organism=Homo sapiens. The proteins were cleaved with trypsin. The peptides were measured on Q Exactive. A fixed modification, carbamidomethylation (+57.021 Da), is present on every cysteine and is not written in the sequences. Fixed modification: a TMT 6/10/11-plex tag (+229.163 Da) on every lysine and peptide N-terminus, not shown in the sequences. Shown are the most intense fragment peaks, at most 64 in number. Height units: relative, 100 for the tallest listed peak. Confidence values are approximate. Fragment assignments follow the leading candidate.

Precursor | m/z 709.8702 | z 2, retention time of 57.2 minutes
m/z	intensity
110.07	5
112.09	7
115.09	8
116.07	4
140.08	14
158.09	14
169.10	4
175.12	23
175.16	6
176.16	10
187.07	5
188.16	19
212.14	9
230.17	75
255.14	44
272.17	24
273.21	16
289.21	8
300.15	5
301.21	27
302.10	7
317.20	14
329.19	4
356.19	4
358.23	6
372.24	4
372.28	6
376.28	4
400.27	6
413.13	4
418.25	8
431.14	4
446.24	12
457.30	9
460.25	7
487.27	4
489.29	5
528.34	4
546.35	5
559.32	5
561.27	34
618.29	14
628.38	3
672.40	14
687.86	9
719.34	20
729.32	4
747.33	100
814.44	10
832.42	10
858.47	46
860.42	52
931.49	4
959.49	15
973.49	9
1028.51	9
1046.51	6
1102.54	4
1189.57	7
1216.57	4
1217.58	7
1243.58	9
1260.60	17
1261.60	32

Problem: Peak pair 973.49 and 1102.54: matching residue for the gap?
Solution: Gap of 129.05 observed, consistent with residue mass 129.04 for glutamate (E).

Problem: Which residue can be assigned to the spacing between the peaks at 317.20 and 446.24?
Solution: A gap of 129.04 fits glutamate (E), residue mass 129.04.

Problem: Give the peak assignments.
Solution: y(1) = 175.12 | y(2) = 272.17 | y(4) = 460.25 | y(5) = 559.32 | y(6) = 672.40 | y(8) = 858.47 | y(9) = 973.49 | y(10) = 1102.54 | b(1) = 317.20 | b(2) = 446.24 | b(3) = 561.27 | b(4) = 618.29 | b(5) = 747.33 | b(6) = 860.42 | b(7) = 959.49 | b(8) = 1046.51 | y(1)-NH3 = 158.09 | y(2)-NH3 = 255.14 | y(3)-NH3 = 356.19 | b(5)-H2O = 729.32 | b(8)-H2O = 1028.51 | a(1) = 289.21 | a(2) = 418.25 | a(5) = 719.34 | a(6) = 832.42 | a(7) = 931.49 | GE internal = 187.07 | GEI internal = 300.15 | EDG internal = 302.10 | EDGE internal = 431.14 | Imm-R-NH3 = 112.09 | cleaved tag = 230.17

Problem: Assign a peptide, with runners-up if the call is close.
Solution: SEDGEIVSTPR, probability 99%

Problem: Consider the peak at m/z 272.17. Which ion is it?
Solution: m/z 272.17 is labelled y(2), which refers to the last 2 residues (PR), charge 1+.

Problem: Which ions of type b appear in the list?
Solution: b1, b2, b3, b4, b5, b6, b7 and b8.

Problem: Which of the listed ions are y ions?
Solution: y1, y2, y4, y5, y6, y8, y9 and y10.